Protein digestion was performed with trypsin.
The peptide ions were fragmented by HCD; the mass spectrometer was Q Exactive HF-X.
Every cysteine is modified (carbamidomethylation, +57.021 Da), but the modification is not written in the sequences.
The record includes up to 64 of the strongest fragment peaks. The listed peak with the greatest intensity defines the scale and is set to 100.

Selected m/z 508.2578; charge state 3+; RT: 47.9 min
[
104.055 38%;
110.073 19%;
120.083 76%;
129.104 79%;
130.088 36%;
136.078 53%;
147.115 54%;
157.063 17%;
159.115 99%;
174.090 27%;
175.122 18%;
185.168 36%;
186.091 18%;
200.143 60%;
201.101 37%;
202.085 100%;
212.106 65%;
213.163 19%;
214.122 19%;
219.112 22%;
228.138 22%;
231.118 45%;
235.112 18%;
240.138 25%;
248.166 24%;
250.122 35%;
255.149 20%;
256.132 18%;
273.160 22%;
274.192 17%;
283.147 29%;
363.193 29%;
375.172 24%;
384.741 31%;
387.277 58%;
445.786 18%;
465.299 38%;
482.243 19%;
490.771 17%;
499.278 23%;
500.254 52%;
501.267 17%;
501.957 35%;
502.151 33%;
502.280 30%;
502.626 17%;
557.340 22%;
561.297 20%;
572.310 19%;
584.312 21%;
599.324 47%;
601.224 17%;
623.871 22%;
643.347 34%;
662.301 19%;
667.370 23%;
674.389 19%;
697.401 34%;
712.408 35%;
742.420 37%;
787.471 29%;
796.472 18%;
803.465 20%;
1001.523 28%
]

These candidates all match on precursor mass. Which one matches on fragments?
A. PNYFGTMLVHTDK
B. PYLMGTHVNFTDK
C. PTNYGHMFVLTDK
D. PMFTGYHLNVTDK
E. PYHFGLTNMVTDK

Result: A, PNYFGTMLVHTDK. b and y ions that find a matching peak: 9 for A, 2 for B, 2 for C, 2 for D and 2 for E.

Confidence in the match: near certain, 99%
Fragment matches: y1 147.115, y3 363.193, y4 500.254, y5 599.324, y6 712.408, y9 1001.523, y9^2 501.267, b2 212.106, b3 375.172, y1-H2O 129.104, y1-NH3 130.088, y4-H2O 482.243, b6-H2O 662.301, immonium M 104.055, immonium H 110.073, immonium F 120.083, immonium Y 136.078